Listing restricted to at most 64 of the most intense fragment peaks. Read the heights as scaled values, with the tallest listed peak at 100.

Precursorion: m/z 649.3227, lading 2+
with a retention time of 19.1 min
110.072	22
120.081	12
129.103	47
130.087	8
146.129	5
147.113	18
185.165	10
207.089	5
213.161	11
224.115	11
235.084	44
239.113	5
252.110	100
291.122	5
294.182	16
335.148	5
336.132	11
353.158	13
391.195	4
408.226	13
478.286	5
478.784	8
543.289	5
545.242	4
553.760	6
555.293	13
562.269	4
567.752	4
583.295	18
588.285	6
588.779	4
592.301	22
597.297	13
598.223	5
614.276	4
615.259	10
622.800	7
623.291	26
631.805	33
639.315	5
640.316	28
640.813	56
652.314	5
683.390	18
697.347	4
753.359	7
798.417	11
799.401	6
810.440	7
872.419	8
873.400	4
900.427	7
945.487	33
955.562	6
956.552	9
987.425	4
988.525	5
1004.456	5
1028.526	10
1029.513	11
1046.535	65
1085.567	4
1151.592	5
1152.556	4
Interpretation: NHTFN(deam)KFNFK
How sure: 99%
Backbone bonds with an ion: 9 of 9
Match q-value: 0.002
Measured neutral mass: 1296.631 Da
Residues the ladder does not order: none
What each peak is: b2 (252.11); y8 (1046.54); prec-NH3 2+ (640.81); y1-H2O (129.10); b2-NH3 (235.08); y7 (945.49); prec-H2O 2+ (640.32); imm(H) (110.07); y9 2+ (592.30); y5 (683.39); y9-H2O 2+ (583.30); y1 (147.11); y2 (294.18); y4 (555.29); y3 (408.23); b3 (353.16); imm(F) (120.08); b3-NH3 (336.13); y6 (798.42); a2 (224.12); y8-NH3 (1029.51); b5 (615.26); y8-H2O (1028.53); y1-NH3 (130.09); b8 (1004.46); b3-H2O (335.15); b5-NH3 (598.22); int. HT (239.11); b7-NH3 (873.40); y3-NH3 (391.20); b9-NH3 2+ (567.75)

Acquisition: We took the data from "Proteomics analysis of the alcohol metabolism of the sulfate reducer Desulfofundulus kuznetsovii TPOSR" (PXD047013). The sample under study is from Desulfofundulus sp. TPOSR. Protease: trypsin. Measured on Orbitrap Exploris 480 (HCD).